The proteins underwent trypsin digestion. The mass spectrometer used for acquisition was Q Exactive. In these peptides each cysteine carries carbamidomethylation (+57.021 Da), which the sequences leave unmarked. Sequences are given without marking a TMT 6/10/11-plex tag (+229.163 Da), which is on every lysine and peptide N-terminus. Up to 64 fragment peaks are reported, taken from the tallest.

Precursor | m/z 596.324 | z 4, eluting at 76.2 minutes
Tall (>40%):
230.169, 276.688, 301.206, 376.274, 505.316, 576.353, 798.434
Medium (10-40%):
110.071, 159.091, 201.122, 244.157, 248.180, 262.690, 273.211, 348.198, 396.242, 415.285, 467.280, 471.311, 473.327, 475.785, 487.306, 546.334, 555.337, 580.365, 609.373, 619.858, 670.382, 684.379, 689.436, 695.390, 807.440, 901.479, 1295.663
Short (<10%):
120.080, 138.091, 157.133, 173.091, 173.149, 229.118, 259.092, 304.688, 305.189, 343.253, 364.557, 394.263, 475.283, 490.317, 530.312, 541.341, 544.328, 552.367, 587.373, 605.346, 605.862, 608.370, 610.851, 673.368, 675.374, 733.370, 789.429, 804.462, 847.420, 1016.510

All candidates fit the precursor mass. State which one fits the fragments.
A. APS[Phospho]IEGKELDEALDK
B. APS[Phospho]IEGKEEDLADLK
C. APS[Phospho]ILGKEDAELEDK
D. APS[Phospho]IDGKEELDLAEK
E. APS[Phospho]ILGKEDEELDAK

D; APS[Phospho]IDGKEELDLAEK. The b and y ions that match come to 3 for A, 2 for B, 2 for C, 8 for D and 3 for E.

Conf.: 99%
Explained peaks: 230.169 (tag ion) | 376.274 (y1+) | 505.316 (y2+) | 576.353 (y3+) | 301.206 (b1+) | 798.434 (b11-H3PO4++) | 684.379 (b9-H3PO4++) | 555.337 (b7-H3PO4++) | 619.858 (b8-H3PO4++) | 273.211 (a1+) | 467.280 (b3-H3PO4+) | 487.306 (y2-H2O+) | 695.390 (b5-H3PO4+) | 415.285 (internal GK) | 201.122 (internal ID-CO) | 580.365 (b4-H3PO4+) | 689.436 (y4+) | 244.157 (y2-H2O++) | 530.312 (internal DGK) | 804.462 (y5+) | 229.118 (internal ID) | 673.368 (internal GKEE) | 544.328 (internal GKE) | 847.420 (b11++) | 733.370 (b9++) | 259.092 (internal EE)